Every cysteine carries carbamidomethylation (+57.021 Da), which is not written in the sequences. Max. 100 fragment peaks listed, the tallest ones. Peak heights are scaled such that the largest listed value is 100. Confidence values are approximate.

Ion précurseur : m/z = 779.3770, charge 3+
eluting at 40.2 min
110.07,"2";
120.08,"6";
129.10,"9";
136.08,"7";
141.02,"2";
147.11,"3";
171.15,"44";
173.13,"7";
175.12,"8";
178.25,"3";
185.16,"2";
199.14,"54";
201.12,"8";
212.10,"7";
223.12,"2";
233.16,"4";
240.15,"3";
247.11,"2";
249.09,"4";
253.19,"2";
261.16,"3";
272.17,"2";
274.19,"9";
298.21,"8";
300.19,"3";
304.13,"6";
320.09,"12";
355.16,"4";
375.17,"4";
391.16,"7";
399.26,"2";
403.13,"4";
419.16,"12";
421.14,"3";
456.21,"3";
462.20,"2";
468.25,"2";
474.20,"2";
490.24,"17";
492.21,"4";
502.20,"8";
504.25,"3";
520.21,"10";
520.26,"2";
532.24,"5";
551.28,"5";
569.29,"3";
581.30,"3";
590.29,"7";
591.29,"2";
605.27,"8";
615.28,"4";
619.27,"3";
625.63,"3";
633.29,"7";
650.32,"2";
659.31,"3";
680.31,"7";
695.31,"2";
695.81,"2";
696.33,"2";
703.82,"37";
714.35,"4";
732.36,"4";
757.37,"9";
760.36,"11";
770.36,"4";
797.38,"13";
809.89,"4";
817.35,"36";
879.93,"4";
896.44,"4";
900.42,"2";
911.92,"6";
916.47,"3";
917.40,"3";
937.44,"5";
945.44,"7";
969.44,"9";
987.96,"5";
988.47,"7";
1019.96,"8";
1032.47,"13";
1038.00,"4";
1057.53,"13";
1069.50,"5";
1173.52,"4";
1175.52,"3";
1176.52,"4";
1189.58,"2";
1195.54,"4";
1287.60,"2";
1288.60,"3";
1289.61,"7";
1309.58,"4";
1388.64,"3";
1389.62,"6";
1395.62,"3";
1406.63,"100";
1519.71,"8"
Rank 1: VVVTN[Deamidated]GM[Oxidation]VIPNYSKPDDWER
Match probability: 99%
Mods: deamidation on N5 and oxidation on M7
Elemental formula: C103H158N26O34S
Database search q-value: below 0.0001
Observed mass: 2335.109 Da
Matched peaks: y1 = 175.12 | y3 = 490.24 | y4 = 605.27 | y6 = 817.35 | y7 = 945.44 | y8 = 1032.47 | y9 = 1195.54 | y10 = 1309.58 | y11 = 1406.63 | y11++ = 703.82 | y12 = 1519.71 | y12++ = 760.36 | y13++ = 809.89 | y15++ = 911.92 | y16++ = 969.44 | y17++ = 1019.96 | y17+++ = 680.31 | y18++ = 1069.50 | b2 = 199.14 | b3 = 298.21 | b4 = 399.26 | y11-NH3 = 1389.62 | y11-NH3++ = 695.31 | y15-CH4SO++ = 879.93 | y16-CH4SO++ = 937.44 | y17-CH4SO++ = 987.96 | a2 = 171.15 | int(VT-CO) = 173.13 | int(VT) = 201.12 | int(PN) = 212.10 | int(M[Oxidation]V) = 247.11 | int(VVT) = 300.19 | int(GM[Oxidation]V) = 304.13 | int(N[Deamidated]GM[Oxidation]) = 320.09 | int(PNY) = 375.17 | int(N[Deamidated]GM[Oxidation]V) = 419.16 | int(TN[Deamidated]GM[Oxidation]) = 421.14 | int(KPDD) = 456.21 | int(PNYS) = 462.20 | int(PNYSK) = 590.29 | imm Y = 136.08 | y11-NH3++ isotope = 695.81 | y17-CH4SO++ isotope = 988.47

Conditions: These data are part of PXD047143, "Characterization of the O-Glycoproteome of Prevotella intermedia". The sample material stems from Prevotella intermedia ATCC 25611 = DSM 20706. Recorded for this sample: strain: ATCC 25611. Proteolysis: trypsin. Spectra were acquired on Orbitrap Fusion Lumos.